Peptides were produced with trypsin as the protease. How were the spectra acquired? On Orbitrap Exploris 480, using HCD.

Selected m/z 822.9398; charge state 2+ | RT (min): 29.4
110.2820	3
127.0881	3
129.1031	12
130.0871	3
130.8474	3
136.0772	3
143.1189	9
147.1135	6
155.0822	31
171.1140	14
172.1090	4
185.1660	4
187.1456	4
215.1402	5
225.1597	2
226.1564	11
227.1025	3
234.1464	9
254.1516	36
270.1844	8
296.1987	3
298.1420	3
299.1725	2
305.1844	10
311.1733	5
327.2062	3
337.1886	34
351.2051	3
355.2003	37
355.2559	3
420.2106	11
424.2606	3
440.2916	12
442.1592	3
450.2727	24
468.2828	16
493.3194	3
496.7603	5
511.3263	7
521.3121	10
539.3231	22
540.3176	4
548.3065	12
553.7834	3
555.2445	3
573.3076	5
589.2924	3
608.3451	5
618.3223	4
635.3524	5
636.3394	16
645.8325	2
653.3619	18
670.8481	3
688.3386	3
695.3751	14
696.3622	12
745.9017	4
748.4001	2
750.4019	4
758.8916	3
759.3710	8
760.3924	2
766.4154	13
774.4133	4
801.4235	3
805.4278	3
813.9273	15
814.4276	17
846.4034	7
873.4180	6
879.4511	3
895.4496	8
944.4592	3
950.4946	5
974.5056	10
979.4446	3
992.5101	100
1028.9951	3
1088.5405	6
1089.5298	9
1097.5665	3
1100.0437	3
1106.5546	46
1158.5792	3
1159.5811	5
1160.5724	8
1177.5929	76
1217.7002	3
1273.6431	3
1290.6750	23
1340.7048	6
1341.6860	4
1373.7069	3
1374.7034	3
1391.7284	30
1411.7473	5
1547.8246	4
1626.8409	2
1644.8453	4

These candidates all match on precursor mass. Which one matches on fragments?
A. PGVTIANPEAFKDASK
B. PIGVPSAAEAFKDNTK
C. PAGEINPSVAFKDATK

A, PGVTIANPEAFKDASK.

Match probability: 0.99
Marked peaks:
127.0881 → a2
129.1031 → y1-H2O
130.0871 → y1-NH3
147.1135 → y1
155.0822 → b2
187.1456 → internal TI-CO
215.1402 → internal TI
226.1564 → a3
227.1025 → internal PE
234.1464 → y2
254.1516 → b3
298.1420 → internal PEA
299.1725 → internal IAN
305.1844 → y3
327.2062 → a4
337.1886 → b4-H2O
355.2003 → b4
420.2106 → y4
440.2916 → a5
450.2727 → b5-H2O
468.2828 → b5
496.7603 → y9++
511.3263 → a6
521.3121 → b6-H2O
539.3231 → b6
548.3065 → y5
553.7834 → y10++
573.3076 → internal PEAFK
589.2924 → y11++
635.3524 → b7-H2O
636.3394 → b7-NH3
645.8325 → y12++
653.3619 → b7
670.8481 → b13++
688.3386 → internal PEAFKD
695.3751 → y6
696.3622 → y13++
745.9017 → y14++
748.4001 → y7-H2O
766.4154 → y7
774.4133 → y15++
813.9273 → parent-H2O++
814.4276 → parent-NH3++
879.4511 → b9
895.4496 → y8
950.4946 → b10
974.5056 → y9-H2O
992.5101 → y9
1088.5405 → y10-H2O
1089.5298 → y10-NH3
1097.5665 → b11
1106.5546 → y10
1159.5811 → y11-H2O
1160.5724 → y11-NH3
1177.5929 → y11
1273.6431 → y12-NH3
1290.6750 → y12
1340.7048 → b13
1373.7069 → y13-H2O
1374.7034 → y13-NH3
1391.7284 → y13
1411.7473 → b14
1547.8246 → y15